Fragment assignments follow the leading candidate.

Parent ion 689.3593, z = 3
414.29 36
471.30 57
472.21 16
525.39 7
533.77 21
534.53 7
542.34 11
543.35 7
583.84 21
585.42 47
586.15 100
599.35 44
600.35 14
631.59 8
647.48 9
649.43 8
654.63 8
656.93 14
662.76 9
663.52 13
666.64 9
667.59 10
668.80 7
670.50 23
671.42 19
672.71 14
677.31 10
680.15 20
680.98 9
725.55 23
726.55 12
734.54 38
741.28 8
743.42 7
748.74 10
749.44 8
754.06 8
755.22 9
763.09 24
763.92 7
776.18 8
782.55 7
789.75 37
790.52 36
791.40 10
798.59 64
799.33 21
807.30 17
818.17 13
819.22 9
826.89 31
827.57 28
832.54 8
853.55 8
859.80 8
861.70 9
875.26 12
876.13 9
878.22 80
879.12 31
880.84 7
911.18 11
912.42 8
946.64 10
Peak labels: 414.29 is y_4 | 471.30 is y_5 | 542.34 is y_6 | 599.35 is y_7 | 670.50 is y_8 | 586.15 is y_14++ | 861.70 is y_21++ | 663.52 is b_15++ | 734.54 is b_17++ | 763.09 is b_18++ | 798.59 is b_19++ | 826.89 is b_20++ | 911.18 is b_22++ | 946.64 is b_23++ | 525.39 is y_6-NH3 | 725.55 is b_17-H2O++ | 754.06 is b_18-H2O++ | 472.21 is y_5 M+1 | 600.35 is y_7 M+1
Possible peptides:
1. TDKAPAAAVATAADAAAGAGPAAR, 0.99
Formula: C86H144N28O31; Intensity explained: 44%; Bond coverage: 10 of 23; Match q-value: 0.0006; Protein's organism: Chlamydomonas reinhardtii; Precursor neutral mass: 2065.056 Da

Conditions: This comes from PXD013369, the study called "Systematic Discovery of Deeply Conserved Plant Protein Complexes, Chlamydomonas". The sample derives from Chlamydomonas reinhardtii. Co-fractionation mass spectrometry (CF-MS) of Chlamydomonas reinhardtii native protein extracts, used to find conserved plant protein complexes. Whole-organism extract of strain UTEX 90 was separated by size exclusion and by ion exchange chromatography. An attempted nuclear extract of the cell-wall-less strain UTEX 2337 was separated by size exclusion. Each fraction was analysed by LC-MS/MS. Recorded for this sample: run type: fraction series; strain: UTEX 2337 (cell wall-less); material: whole cells; extract: nuclear extract (CelLytic PN kit); method: size exclusion fractionation (BioSep-SEC-s4000), Orbitrap Fusion; fraction: 27. The proteins were cleaved with trypsin. MS2 resolution: low (0.5 m/z tolerance).